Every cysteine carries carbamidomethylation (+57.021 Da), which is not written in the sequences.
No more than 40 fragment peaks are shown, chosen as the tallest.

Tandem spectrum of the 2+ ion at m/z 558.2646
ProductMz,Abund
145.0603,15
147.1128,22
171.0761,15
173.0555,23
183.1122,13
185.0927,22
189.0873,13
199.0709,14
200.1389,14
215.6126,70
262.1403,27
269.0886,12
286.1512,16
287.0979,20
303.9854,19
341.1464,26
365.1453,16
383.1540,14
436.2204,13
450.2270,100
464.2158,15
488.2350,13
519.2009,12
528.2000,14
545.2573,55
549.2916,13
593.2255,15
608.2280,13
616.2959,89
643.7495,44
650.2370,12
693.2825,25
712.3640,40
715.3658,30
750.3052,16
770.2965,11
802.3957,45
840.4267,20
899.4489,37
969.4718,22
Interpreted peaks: y(1) 147.1128; int. SP 185.0927; a(2) 189.0873; b(2)-H2O 199.0709; y(2) 262.1403; b(4)-H2O 383.1540; y(9)++ 450.2270; y(4) 488.2350; y(5) 545.2573; y(6) 616.2959; y(7) 715.3658; y(8) 802.3957; y(9) 899.4489
Rank 1: ESPSVAGPEDK - 0.99
Molecular formula: C46H74N12O20
Calculated mass: 1114.5142 Da
Explained intensity: 47%
Cleavages seen: 8 of 10
Protein match: MAP7 domain containing 1 (MAP7D1, A0A3Q1LNR7)
Precursor neutral mass: 1114.515 Da

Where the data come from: Species: Bos taurus. Recorded for this sample: material: hypothalamic arcuate nucleus. Proteins were digested with trypsin. How were the spectra acquired? On Q Exactive HF, using HCD.